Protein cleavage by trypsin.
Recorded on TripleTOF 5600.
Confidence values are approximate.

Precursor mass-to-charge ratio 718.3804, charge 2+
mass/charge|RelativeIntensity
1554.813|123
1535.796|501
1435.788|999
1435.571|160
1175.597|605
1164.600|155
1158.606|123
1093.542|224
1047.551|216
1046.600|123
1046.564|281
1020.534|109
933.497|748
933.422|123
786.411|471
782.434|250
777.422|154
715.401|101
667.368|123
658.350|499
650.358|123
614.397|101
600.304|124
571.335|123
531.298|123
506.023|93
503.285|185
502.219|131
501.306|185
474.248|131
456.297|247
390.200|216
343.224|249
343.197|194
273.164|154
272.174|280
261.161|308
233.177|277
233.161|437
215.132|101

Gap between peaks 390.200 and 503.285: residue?
It works out to 113.085, which fits leucine or isoleucine (L/I) (residue mass 113.084).

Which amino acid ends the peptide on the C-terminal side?
Arginine, written R.

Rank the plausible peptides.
{"FLELFQSDLAPR": "secure"}

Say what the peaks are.
933.50 y8, 1175.60 y10, 658.35 y6, 786.41 y7, 233.16 a2, 261.16 b2, 1046.56 y9, 272.17 y2, 456.30 y4, 1093.54 b9, 390.20 b3, 503.29 b4, 1164.60 b10, 650.36 b5

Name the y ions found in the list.
y2, y4, y6, y7, y8, y9 and y10.

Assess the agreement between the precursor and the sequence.
The computed m/z is 718.3826; the error is therefore -3.1 ppm.

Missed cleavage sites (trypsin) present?
No missed cleavages.

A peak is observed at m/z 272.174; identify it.
m/z 272.174 is assigned as y2, that is, the last 2 residues (PR), charge 1+.